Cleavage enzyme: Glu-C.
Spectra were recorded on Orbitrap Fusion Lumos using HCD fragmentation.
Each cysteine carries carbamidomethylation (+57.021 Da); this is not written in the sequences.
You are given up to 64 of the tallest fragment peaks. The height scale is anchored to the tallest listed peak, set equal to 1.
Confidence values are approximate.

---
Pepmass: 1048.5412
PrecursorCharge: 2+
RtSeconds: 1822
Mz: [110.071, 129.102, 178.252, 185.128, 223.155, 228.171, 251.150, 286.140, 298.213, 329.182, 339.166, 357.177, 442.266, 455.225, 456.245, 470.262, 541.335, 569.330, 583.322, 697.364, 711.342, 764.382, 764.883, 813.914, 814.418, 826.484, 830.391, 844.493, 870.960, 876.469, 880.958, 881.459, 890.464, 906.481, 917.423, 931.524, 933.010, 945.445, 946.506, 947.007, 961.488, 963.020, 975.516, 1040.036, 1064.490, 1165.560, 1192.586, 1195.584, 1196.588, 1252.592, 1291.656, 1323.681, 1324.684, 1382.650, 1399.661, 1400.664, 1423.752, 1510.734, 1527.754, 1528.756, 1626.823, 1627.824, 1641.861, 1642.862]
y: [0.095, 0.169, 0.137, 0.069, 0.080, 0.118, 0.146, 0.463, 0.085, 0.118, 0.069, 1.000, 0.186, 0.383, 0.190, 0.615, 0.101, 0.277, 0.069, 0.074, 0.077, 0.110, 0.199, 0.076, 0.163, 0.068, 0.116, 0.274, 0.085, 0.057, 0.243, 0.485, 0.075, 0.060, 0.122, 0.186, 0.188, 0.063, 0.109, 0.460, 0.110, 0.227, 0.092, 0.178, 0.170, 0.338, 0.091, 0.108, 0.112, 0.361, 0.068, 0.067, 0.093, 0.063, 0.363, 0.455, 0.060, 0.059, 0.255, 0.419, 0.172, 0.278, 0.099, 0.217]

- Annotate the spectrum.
  455.225 y4, 583.322 y5, 697.364 y6, 1165.560 y10, 1252.592 y11, 1399.661 y12, 1527.754 y13, 764.382 y13^2+, 1626.823 y14, 813.914 y14^2+, 286.140 b3, 357.177 b4, 470.262 b5, 569.330 b6, 844.493 b8, 931.524 b9, 1641.861 b15, 946.506 b17^2+, 1510.734 y13-NH3, 339.166 b4-H2O, 826.484 b8-H2O, 880.958 b16-H2O^2+, 329.182 a4, 442.266 a5, 541.335 a6, 1040.036 parent-NH3^2+, 185.128 internal LA, 223.155 internal HI-CO, 228.171 internal VK, 251.150 internal HI, 298.213 internal LAI, 711.342 internal PNEQNK, 110.071 imm. H, 764.883 y13^2+ M+1, 881.459 b16-H2O^2+ M+1, 1400.664 y12 M+1, 1528.756 y13 M+1, 1627.824 y14 M+1

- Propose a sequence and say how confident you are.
  GDLAIVKFSPNEQNKHIGE - very high

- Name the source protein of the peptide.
  Glutamyl endopeptidase (sspA, P0C1U8, Staphylococcus aureus), residues 160 to 178.